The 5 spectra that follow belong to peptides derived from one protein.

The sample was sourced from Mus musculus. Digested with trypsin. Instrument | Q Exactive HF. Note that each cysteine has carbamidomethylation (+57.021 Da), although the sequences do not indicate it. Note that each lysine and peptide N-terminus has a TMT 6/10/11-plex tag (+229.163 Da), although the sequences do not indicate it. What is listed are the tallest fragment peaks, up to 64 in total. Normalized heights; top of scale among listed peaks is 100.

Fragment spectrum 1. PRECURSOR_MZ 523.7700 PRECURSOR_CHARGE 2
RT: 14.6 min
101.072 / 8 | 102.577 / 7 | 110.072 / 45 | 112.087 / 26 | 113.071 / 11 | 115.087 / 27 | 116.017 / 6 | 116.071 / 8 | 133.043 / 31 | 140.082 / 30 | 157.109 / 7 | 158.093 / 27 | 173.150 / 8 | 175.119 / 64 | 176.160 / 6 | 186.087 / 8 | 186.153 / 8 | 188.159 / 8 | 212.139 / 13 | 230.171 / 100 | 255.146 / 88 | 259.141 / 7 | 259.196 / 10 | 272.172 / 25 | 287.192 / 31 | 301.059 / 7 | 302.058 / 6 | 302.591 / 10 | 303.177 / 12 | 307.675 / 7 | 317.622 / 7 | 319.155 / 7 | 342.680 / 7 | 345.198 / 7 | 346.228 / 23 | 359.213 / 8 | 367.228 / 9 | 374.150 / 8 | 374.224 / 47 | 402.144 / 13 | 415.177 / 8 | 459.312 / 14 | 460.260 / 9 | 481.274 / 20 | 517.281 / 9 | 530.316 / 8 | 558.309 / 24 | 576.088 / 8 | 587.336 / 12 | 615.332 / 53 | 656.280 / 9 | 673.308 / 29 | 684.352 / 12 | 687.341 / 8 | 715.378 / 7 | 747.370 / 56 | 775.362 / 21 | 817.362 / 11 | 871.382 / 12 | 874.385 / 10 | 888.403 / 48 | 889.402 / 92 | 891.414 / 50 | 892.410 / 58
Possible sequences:
1. GSPSGCPR, high
Identified fragments: {"imm(R-NH3)": 112.09, "imm(C(cam))": 133.04, "y1-H2O": 157.11, "y1-NH3": 158.09, "y1": 175.12, "tag ion": 230.17, "y2-NH3": 255.15, "a1": 259.20, "y2": 272.17, "b1": 287.19, "a2": 346.23, "b2": 374.22, "int. PSGC": 402.14, "y3-NH3": 415.18, "a4": 530.32, "b4": 558.31, "a5": 587.34, "b5": 615.33, "y6-NH3": 656.28, "y6": 673.31, "a6": 747.37, "b6": 775.36}

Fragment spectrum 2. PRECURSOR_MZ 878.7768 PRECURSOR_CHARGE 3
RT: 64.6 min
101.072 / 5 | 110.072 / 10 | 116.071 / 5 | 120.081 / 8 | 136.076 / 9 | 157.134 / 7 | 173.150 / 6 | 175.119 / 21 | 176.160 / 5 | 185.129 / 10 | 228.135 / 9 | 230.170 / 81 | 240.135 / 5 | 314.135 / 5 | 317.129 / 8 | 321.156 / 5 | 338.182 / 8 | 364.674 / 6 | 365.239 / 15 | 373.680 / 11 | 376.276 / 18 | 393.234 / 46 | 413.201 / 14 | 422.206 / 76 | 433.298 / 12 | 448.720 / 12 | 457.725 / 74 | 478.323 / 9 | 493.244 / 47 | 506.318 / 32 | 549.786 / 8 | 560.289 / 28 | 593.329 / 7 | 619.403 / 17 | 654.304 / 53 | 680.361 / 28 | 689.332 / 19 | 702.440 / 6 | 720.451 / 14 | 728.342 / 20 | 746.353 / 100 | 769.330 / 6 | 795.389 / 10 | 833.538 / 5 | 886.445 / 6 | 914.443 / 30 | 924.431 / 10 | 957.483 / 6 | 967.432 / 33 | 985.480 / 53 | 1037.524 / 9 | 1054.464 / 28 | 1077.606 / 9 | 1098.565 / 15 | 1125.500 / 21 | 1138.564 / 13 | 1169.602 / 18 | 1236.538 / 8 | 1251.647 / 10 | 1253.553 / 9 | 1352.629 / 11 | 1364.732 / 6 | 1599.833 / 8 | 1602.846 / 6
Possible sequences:
1. SAGDEGPAALAIVQASPTDCGVYR, high
Identified fragments: {"imm(Q)": 101.07, "imm(Y)": 136.08, "int. AL-CO": 157.13, "y1": 175.12, "int. AL": 185.13, "int. VQ": 228.14, "tag ion": 230.17, "int. PAA": 240.14, "int. PTD": 314.14, "int. CGV": 317.13, "y2-NH3": 321.16, "y2": 338.18, "b4": 560.29, "y5": 654.30, "b5": 689.33, "b6-H2O": 728.34, "b6": 746.35, "y6": 769.33, "a8": 886.45, "b8": 914.44, "a9": 957.48, "y8": 967.43, "b9": 985.48, "y9": 1054.46, "b10": 1098.57, "y10": 1125.50, "b11": 1169.60, "y11-NH3": 1236.54, "y11": 1253.55, "y12": 1352.63}
Probably co-isolated: YILTLENSCGK [z=2] - y1 376.28, y2 433.30, b2 506.32, y3 593.33, b3 619.40, y4 680.36, b4 720.45, b5 833.54

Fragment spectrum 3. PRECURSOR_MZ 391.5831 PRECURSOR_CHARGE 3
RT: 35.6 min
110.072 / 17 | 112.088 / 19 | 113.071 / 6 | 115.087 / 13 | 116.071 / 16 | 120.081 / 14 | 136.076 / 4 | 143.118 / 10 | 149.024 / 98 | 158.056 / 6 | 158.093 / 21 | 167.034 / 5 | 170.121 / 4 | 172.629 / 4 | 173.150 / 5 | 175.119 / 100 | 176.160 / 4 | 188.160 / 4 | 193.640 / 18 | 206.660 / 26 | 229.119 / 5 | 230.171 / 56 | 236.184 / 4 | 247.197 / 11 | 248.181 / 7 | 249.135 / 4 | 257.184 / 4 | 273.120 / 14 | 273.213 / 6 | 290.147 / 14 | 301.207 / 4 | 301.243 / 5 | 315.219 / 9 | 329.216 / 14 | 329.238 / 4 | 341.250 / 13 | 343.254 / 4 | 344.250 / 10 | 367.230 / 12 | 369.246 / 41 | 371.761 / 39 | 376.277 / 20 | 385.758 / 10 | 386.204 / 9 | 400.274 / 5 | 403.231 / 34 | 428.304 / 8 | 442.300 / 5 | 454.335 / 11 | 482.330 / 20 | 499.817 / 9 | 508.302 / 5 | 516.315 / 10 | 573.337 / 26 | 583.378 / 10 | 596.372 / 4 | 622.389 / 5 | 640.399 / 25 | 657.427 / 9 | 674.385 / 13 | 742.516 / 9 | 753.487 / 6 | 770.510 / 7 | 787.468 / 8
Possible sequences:
1. RLTGLLDR, high
Identified fragments: {"imm(R-NH3)": 112.09, "y1-NH3": 158.09, "y1": 175.12, "b1^2": 193.64, "int. LD": 229.12, "tag ion": 230.17, "y2-NH3": 273.12, "y2": 290.15, "b4^2": 329.22, "b5^2": 385.76, "y3-NH3": 386.20, "y3": 403.23, "b6^2": 442.30, "b2-NH3": 482.33, "b7^2": 499.82, "y4": 516.32, "y5": 573.34, "b3-NH3": 583.38, "b4-NH3": 640.40, "b4": 657.43, "y6": 674.39, "a5": 742.52, "b5-NH3": 753.49, "b5": 770.51, "y7": 787.47}

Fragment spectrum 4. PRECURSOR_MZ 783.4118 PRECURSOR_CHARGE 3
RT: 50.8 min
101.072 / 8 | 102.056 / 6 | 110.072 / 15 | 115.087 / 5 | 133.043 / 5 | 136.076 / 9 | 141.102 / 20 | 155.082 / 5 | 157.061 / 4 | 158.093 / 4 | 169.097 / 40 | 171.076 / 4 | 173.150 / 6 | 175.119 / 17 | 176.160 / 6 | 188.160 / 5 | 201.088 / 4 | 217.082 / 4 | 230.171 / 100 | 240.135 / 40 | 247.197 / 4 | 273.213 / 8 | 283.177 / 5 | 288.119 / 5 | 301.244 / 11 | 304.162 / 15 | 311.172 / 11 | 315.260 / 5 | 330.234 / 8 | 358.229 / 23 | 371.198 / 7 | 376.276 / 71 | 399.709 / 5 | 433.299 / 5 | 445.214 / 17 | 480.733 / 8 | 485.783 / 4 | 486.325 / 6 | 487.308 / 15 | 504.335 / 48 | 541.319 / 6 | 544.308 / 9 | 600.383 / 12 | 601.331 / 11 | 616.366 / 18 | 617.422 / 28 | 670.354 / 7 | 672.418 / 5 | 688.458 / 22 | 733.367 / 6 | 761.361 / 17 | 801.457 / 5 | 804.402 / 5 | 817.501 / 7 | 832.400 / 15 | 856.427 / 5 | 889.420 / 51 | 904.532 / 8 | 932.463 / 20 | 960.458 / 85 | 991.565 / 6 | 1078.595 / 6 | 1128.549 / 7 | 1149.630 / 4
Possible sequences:
1. QWGCAGAPAAASSSEALQK, high
Identified fragments: {"imm(Q)": 101.07, "imm(E)": 102.06, "imm(C(cam))": 133.04, "int. AP-CO": 141.10, "int. AP": 169.10, "int. EA": 201.09, "int. SE": 217.08, "tag ion": 230.17, "int. APA": 240.14, "int. SEA": 288.12, "int. APAA": 311.17, "a1": 330.23, "b1": 358.23, "y1": 376.28, "y2-H2O": 486.33, "y2-NH3": 487.31, "y2": 504.34, "b2": 544.31, "b3": 601.33, "y3": 617.42, "y4": 688.46, "a4": 733.37, "b4": 761.36, "a5": 804.40, "y5": 817.50, "b5": 832.40, "b6": 889.42, "y6": 904.53, "a7": 932.46, "b7": 960.46, "y7": 991.57, "y8": 1078.60, "b9": 1128.55, "y9": 1149.63}

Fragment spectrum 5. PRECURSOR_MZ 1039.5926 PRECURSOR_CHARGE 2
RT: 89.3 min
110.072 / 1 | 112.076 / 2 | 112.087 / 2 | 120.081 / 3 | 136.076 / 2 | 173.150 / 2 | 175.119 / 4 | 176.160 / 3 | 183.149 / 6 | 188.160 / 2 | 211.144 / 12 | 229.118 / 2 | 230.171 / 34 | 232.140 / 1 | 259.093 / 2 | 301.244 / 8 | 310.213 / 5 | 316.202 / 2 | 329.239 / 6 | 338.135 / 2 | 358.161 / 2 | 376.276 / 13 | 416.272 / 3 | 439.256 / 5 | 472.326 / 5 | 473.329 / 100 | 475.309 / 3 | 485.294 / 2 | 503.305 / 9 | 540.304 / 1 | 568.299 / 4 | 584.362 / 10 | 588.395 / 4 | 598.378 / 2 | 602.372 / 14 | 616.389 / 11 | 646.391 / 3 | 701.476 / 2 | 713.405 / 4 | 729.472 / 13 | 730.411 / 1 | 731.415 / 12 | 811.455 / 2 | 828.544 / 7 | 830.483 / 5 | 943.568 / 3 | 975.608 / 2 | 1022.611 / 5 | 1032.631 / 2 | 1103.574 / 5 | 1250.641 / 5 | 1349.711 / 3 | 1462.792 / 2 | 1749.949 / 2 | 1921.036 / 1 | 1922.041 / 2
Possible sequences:
1. VSSLLVFGPSSETSLLGR, high
Identified fragments: {"imm(R-NH3)": 112.09, "imm(F)": 120.08, "y1": 175.12, "tag ion": 230.17, "y2": 232.14, "a1": 301.24, "b1": 329.24, "b2": 416.27, "a3": 475.31, "b3-H2O": 485.29, "b3": 503.31, "a4": 588.40, "b4-H2O": 598.38, "b4": 616.39, "y6": 646.39, "a5": 701.48, "b5": 729.47, "b6": 828.54, "b7": 975.61, "b8": 1032.63, "y11": 1103.57, "y12": 1250.64, "y13": 1349.71, "y14": 1462.79, "y17": 1749.95}

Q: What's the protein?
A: Alpha-protein kinase 3 (Alpk3, Q924C5).